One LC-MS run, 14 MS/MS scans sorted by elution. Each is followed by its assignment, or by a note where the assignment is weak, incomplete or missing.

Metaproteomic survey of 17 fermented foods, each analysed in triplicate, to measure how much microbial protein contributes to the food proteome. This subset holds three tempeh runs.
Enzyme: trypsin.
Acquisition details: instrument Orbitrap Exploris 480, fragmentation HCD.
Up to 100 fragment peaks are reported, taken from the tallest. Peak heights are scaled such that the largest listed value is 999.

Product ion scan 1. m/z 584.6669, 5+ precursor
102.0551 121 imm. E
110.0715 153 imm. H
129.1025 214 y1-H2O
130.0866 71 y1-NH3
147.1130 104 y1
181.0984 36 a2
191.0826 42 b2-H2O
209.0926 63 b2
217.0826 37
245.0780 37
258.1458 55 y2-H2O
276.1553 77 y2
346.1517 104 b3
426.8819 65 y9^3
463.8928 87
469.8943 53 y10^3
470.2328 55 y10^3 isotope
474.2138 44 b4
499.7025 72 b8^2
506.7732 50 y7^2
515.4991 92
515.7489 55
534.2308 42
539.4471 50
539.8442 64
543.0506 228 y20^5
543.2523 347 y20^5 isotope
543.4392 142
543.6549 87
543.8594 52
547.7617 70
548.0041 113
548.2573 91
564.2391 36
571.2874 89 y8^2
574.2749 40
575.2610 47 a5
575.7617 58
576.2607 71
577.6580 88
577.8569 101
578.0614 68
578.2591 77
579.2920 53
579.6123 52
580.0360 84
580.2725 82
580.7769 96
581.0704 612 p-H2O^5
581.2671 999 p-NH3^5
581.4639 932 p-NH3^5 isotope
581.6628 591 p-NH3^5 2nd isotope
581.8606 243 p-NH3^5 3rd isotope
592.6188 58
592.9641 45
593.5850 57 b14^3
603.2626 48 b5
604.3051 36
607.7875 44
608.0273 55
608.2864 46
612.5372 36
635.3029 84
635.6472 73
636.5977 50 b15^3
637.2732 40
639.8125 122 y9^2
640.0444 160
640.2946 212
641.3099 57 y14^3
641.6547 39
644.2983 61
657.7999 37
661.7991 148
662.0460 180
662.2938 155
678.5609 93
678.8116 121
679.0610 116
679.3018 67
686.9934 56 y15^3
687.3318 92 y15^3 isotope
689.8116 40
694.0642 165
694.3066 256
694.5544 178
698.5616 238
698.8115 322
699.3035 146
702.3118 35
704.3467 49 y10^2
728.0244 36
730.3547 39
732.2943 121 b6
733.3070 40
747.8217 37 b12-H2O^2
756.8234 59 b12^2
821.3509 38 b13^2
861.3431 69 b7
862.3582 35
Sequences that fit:
#1 (pyro)-QPHQEEEHEQKEEHEWHRKEEK: 0.99
Chemical formula: C124H179N39O44
Precursor error: +0.4 ppm
Share of listed intensity explained: 54%
Neutral mass: 2918.298 Da

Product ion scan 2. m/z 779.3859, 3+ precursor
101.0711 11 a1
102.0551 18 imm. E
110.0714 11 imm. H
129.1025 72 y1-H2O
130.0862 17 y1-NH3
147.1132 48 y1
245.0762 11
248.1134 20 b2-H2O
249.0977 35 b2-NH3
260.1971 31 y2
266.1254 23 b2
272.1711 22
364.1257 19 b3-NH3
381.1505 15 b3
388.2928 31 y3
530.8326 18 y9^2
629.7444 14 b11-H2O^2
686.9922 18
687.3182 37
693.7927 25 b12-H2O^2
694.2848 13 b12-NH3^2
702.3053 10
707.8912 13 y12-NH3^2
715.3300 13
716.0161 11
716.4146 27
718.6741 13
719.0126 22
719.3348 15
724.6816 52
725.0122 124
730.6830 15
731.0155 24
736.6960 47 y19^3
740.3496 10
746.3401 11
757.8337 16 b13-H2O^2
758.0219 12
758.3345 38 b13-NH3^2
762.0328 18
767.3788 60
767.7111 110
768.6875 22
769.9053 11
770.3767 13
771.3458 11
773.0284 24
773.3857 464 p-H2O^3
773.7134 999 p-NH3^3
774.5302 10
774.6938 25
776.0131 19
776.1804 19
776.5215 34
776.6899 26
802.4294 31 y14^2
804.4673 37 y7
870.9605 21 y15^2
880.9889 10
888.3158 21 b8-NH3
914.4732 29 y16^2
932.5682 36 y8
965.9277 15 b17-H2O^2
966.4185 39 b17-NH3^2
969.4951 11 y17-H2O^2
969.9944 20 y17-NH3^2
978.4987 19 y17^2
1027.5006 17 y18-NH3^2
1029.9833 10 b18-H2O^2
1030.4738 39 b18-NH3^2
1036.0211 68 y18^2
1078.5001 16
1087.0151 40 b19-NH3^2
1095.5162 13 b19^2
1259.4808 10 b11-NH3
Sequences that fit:
#1 QHDQSHGDQNEKKGIMDKIK: 0.99
Chemical formula: C96H158N32O34S
Precursor error: +0.8 ppm
Share of listed intensity explained: 74%
Neutral mass: 2335.136 Da

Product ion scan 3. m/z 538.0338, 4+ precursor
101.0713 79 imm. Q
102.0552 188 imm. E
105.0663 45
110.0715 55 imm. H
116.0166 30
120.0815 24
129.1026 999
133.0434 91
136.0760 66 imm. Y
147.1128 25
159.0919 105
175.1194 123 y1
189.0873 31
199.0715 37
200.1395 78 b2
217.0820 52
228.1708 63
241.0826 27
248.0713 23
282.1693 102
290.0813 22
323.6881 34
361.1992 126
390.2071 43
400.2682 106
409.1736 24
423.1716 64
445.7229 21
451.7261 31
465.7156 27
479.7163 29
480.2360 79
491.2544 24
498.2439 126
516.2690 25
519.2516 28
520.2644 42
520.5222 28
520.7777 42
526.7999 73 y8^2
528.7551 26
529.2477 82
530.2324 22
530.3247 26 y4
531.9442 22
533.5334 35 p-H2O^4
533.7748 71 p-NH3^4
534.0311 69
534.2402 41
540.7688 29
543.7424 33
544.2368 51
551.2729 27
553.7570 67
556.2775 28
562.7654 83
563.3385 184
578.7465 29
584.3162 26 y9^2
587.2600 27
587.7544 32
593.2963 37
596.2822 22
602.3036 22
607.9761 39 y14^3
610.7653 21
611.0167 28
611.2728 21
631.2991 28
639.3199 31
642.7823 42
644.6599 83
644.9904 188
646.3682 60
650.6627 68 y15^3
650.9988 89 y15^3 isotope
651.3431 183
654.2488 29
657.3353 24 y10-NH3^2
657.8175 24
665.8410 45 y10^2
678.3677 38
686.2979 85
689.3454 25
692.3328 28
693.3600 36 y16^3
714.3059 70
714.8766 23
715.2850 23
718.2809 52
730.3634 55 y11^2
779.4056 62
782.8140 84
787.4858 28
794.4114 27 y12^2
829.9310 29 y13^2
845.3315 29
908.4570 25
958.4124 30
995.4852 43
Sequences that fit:
#1 AKQYAKEYDHQEKELIR: 0.90
Chemical formula: C95H149N27O30
Precursor error: +4.5 ppm
Share of listed intensity explained: 20%
Neutral mass: 2148.106 Da

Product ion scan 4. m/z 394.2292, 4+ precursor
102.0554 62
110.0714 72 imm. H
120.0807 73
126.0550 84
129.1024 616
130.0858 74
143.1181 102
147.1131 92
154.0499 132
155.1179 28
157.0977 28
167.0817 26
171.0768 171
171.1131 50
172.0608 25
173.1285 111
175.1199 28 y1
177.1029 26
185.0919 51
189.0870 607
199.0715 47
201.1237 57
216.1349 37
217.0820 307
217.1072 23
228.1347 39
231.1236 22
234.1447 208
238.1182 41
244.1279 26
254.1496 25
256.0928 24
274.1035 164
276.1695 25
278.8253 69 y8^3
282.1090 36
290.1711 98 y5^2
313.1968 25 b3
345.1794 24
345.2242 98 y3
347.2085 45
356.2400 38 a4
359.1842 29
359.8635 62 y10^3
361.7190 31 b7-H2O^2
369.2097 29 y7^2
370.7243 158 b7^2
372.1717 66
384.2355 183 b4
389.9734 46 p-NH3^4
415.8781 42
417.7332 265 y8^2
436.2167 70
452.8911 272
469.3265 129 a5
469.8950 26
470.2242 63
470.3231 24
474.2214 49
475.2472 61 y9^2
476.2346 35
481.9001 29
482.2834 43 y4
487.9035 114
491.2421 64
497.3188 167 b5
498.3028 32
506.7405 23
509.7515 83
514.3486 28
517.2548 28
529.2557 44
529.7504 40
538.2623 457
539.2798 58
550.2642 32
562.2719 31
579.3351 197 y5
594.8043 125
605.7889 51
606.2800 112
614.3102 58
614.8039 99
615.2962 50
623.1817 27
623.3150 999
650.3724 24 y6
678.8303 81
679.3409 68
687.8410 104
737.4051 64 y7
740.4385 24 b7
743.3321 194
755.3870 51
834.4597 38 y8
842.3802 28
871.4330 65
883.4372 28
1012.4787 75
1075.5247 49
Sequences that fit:
#1 RGVAIKDPSAPHGLR: 0.99
Chemical formula: C68H116N24O19
Precursor error: +1.8 ppm
Share of listed intensity explained: 21%
Neutral mass: 1572.888 Da

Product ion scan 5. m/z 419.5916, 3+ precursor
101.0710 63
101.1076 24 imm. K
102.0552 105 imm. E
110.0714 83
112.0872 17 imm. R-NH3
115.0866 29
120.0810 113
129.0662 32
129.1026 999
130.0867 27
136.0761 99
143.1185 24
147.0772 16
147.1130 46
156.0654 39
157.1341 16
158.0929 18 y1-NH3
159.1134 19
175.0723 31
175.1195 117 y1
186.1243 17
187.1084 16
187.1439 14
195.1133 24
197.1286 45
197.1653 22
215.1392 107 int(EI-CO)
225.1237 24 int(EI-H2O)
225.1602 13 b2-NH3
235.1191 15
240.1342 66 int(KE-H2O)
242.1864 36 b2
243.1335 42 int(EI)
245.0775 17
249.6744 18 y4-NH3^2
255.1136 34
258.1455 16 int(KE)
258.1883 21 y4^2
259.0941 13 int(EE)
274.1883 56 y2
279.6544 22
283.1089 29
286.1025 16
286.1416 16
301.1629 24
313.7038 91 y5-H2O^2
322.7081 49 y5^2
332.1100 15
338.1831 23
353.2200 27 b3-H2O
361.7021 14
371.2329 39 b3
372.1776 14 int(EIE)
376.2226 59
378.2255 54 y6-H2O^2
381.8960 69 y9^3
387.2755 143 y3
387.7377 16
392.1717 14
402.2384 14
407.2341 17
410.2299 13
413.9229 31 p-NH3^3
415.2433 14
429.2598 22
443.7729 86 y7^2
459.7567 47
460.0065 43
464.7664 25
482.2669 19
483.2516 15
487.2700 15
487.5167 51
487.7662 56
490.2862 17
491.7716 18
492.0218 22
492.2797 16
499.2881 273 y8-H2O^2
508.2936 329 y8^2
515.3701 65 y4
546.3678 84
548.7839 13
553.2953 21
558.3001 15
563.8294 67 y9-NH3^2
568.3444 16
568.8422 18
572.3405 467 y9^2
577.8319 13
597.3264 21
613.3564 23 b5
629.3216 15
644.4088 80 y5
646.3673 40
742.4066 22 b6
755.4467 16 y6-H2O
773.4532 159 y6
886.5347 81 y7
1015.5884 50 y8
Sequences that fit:
#1 LKEIEEKLVR: 0.99
Chemical formula: C56H101N15O17
Precursor error: +2.4 ppm
Share of listed intensity explained: 51%
Neutral mass: 1255.753 Da

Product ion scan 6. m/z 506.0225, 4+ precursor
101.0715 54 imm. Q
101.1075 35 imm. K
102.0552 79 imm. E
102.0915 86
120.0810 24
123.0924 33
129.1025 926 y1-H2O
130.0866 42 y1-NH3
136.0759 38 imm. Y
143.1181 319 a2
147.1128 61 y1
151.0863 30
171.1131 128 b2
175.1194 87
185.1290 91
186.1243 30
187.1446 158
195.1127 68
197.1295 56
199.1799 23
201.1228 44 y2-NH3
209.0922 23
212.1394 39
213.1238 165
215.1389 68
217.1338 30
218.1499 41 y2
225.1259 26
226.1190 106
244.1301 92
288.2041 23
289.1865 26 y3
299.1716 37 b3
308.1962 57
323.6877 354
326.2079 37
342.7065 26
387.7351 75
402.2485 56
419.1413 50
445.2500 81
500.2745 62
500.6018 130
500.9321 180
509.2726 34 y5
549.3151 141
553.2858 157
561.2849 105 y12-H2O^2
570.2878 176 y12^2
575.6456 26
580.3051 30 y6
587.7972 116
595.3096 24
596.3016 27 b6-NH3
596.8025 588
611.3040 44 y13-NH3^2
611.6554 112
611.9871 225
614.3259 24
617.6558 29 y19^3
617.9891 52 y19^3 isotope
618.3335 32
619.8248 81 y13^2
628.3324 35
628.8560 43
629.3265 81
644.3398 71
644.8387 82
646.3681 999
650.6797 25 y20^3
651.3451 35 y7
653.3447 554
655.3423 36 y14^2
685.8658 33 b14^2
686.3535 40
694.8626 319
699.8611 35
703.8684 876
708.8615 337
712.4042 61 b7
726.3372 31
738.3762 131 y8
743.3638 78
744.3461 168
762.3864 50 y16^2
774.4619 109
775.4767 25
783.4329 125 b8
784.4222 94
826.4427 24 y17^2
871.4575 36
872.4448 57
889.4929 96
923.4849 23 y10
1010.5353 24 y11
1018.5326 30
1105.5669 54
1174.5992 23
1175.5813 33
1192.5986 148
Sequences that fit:
#1 AVQAKDVAVESGKSAAGYAAK: 0.99
Chemical formula: C87H145N25O30
Precursor error: +1.0 ppm
Share of listed intensity explained: 26%
Neutral mass: 2020.061 Da

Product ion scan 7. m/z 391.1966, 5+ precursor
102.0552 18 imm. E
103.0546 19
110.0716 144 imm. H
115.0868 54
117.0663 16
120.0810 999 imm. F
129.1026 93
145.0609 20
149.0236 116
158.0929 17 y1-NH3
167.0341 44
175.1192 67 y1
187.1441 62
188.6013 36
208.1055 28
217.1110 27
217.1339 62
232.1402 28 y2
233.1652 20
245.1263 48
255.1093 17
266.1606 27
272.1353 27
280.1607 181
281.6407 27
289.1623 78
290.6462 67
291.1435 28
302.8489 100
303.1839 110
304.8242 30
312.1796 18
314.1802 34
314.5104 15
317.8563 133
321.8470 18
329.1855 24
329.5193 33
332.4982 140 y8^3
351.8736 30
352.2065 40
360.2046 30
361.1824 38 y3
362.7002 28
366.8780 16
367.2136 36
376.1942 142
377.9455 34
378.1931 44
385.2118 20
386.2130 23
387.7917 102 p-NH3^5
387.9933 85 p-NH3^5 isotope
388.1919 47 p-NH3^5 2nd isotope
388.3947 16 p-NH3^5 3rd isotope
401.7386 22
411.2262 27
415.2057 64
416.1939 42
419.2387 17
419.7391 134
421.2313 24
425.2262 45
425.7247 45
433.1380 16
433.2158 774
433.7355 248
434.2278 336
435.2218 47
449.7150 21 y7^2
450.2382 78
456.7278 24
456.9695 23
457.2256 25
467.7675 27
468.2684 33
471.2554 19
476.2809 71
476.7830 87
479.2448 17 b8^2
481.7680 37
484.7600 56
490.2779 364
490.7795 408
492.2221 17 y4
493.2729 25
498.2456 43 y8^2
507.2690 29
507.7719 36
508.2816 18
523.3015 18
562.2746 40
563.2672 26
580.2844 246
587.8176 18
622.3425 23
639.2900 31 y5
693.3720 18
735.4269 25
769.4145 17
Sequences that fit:
#1 KDAEFKTHPMKFMEGR: 0.90
Chemical formula: C86H134N24O24S2
Precursor error: +1.1 ppm
Share of listed intensity explained: 24%
Neutral mass: 1950.947 Da
Looks chimeric with: HKNKNPFLFGSNR (4+, m/z 390.46): b2 (266.1606) | y2 (289.1623) | y3 (376.1942) | y4 (433.2158) | y5 (580.2844) | b5 (622.3425) | y6 (693.3720)

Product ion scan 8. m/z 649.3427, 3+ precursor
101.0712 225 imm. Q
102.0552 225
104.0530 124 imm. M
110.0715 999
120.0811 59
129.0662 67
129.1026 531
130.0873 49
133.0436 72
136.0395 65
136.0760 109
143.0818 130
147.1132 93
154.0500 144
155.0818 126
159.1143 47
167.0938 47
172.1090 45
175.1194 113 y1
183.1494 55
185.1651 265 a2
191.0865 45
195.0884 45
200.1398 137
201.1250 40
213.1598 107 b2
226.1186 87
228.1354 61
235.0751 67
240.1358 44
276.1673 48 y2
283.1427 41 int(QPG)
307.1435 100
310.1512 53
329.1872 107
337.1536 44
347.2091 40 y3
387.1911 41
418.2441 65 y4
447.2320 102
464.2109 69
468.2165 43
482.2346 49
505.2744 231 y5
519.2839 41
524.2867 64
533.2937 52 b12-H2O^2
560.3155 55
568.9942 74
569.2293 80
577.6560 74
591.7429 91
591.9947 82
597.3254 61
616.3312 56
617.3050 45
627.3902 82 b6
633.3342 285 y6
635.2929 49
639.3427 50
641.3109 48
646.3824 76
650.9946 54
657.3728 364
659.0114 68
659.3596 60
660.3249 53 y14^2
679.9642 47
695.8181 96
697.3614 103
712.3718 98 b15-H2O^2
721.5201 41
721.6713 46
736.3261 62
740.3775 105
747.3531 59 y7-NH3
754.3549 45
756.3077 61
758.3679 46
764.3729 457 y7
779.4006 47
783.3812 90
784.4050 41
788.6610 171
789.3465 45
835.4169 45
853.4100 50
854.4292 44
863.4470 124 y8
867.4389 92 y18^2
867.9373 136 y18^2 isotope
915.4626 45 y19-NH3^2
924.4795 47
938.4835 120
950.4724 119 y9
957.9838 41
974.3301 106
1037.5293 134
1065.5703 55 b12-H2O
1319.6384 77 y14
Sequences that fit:
#1 VLGKTQPGGASSVMQSAATR: 0.99
Chemical formula: C80H140N26O28S
Precursor error: +0.6 ppm
Share of listed intensity explained: 30%
Neutral mass: 1945.006 Da

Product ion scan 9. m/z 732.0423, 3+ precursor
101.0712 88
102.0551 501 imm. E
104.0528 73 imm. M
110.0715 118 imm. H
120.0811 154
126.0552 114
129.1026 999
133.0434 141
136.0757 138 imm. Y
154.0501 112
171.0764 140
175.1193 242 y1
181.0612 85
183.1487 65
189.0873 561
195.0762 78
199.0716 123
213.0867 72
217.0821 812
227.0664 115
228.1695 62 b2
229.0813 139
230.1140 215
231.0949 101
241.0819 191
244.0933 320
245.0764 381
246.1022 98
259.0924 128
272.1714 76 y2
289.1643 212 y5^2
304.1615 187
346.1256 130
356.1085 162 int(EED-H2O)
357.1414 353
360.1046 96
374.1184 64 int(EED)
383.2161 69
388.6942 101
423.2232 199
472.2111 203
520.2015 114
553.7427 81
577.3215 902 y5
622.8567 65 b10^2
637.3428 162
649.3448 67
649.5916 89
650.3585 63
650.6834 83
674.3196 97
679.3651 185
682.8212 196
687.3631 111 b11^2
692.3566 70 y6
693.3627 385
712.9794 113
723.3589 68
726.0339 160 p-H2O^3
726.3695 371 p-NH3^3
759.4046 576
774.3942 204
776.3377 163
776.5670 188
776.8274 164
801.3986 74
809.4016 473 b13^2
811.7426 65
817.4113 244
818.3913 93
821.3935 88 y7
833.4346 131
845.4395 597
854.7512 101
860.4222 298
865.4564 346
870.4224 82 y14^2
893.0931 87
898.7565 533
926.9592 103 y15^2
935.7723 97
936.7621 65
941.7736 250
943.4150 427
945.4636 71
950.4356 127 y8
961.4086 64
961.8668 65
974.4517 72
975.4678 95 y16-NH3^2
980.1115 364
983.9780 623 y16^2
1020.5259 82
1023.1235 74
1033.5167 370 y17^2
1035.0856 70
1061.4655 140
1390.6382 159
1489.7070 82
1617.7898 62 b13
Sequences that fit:
#1 KVNLERPMYLEEDPHAPR: 0.99
Chemical formula: C96H152N28O29S
Precursor error: +2.3 ppm
Share of listed intensity explained: 27%
Neutral mass: 2193.105 Da

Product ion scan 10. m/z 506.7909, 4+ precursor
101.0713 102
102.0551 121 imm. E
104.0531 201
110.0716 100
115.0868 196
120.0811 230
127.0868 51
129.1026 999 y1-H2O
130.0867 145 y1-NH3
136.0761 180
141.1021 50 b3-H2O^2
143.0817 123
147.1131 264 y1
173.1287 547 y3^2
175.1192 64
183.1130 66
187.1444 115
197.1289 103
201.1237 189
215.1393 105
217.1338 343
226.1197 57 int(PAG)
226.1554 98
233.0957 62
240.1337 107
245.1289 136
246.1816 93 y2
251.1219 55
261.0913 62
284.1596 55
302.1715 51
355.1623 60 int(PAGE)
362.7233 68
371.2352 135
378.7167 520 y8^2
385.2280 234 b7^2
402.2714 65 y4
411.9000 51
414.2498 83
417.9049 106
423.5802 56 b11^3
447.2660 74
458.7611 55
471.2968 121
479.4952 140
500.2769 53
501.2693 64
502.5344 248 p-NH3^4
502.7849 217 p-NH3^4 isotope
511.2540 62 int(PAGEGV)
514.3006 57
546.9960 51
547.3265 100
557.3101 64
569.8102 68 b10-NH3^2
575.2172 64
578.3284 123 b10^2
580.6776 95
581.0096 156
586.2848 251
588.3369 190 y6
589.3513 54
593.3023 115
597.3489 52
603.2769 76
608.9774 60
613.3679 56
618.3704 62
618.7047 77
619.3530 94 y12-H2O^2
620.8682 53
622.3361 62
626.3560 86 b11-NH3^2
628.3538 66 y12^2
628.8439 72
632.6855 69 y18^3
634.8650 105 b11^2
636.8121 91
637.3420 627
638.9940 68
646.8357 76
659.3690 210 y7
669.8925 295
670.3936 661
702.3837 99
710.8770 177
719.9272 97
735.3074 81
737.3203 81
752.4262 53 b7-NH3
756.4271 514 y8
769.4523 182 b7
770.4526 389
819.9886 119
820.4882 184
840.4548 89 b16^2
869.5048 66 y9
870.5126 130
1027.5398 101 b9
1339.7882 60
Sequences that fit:
#1 KGLKDNIEEKLPAGEGVVK: 0.99
Chemical formula: C89H154N24O29
Precursor error: +1.5 ppm
Share of listed intensity explained: 40%
Neutral mass: 2023.134 Da

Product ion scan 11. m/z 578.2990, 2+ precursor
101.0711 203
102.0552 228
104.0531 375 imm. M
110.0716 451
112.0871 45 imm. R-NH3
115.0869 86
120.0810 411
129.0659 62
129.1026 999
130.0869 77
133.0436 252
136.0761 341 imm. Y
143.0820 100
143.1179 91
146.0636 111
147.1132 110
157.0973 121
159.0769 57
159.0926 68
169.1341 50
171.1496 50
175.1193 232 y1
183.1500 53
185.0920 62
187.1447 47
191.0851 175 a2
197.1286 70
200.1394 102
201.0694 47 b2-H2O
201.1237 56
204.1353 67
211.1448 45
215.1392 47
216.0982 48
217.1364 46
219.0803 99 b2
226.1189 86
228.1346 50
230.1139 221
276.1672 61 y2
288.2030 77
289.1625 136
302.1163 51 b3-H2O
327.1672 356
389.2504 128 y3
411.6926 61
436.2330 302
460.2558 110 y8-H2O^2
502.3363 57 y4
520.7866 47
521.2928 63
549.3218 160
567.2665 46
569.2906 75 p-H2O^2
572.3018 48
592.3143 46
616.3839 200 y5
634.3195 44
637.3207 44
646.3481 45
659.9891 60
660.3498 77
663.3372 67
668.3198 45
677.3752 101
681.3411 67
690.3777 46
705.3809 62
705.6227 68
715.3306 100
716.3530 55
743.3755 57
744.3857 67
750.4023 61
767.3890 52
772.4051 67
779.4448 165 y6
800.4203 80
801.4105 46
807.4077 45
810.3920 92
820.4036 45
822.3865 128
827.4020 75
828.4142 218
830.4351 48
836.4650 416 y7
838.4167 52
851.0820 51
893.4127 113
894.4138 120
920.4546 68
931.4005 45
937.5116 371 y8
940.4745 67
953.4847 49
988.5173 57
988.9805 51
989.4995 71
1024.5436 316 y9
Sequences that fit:
#1 MSTGYNILTR: 0.99
Chemical formula: C49H82N14O16S
Precursor error: +7.0 ppm
Share of listed intensity explained: 28%
Neutral mass: 1154.583 Da

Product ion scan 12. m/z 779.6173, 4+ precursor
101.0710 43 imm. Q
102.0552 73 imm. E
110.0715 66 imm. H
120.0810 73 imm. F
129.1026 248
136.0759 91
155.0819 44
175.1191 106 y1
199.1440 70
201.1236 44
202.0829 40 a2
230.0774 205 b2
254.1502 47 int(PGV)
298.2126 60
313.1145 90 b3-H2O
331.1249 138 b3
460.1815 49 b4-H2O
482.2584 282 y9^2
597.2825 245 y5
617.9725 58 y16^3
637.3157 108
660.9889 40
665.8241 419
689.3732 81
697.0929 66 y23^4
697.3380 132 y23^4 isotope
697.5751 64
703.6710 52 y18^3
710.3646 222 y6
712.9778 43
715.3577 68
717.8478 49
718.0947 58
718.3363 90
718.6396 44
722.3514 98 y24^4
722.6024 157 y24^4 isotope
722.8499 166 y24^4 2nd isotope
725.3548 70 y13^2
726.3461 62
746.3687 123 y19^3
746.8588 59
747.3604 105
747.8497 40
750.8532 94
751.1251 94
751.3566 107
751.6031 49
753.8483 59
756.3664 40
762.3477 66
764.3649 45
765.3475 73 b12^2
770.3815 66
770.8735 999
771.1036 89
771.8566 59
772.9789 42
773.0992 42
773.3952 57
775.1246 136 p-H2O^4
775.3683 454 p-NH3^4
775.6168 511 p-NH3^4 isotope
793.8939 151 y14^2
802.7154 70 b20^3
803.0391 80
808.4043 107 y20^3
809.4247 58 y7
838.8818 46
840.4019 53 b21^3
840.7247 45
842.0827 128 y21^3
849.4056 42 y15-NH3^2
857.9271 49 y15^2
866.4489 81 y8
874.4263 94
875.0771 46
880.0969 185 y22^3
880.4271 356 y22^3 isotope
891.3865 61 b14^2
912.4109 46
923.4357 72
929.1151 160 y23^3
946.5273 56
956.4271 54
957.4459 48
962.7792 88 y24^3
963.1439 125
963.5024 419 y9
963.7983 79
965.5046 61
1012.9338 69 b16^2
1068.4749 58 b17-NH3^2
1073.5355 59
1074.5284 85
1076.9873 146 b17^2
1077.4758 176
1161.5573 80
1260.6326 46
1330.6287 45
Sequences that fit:
#1 DNTFNTWKEQHQHDENKPGVIGSMFR: 0.99
Chemical formula: C135H199N41O43S
Precursor error: +1.1 ppm
Share of listed intensity explained: 54%
Neutral mass: 3114.440 Da

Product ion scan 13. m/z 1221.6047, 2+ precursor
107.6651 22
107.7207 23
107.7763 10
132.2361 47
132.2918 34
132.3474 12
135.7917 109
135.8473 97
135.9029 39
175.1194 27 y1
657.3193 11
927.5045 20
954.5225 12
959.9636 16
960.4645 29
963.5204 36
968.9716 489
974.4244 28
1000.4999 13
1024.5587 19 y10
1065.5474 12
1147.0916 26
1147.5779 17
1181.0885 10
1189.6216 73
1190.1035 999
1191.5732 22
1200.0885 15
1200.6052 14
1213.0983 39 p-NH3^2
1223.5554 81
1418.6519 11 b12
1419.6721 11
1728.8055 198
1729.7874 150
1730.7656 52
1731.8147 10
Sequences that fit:
#1 (ac)-AAEM(ox)ERESLITEAPNAPVTAQR: 0.60
Neutral mass: 2441.195 Da

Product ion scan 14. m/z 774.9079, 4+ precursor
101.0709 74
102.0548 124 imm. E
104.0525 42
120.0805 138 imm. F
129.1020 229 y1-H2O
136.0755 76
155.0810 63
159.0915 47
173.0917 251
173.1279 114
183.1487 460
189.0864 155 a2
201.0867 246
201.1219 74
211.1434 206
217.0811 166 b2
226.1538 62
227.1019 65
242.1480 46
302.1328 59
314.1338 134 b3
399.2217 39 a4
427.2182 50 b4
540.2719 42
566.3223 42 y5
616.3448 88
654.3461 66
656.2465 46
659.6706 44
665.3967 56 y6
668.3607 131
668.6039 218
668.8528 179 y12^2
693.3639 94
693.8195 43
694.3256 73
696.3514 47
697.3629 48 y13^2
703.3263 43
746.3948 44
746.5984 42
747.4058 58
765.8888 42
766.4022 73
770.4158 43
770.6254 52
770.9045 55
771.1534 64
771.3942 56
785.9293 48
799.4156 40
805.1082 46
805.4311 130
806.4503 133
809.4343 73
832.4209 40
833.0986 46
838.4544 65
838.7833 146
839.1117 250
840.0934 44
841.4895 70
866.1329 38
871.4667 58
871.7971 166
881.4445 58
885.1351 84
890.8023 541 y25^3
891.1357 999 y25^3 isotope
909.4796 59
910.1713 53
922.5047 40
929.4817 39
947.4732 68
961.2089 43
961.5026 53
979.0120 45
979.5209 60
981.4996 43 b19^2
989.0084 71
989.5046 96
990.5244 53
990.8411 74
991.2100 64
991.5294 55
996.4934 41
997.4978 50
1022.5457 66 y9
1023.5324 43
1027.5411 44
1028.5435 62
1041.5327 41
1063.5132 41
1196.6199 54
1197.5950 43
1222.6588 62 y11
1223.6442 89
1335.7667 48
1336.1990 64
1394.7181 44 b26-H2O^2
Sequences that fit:
#1 SEPIPEANDEPVKVVVGNSLEDIVFKSGK: 0.90
Chemical formula: C137H222N34O47
Precursor error: -0.1 ppm
Share of listed intensity explained: 33%
Neutral mass: 3095.602 Da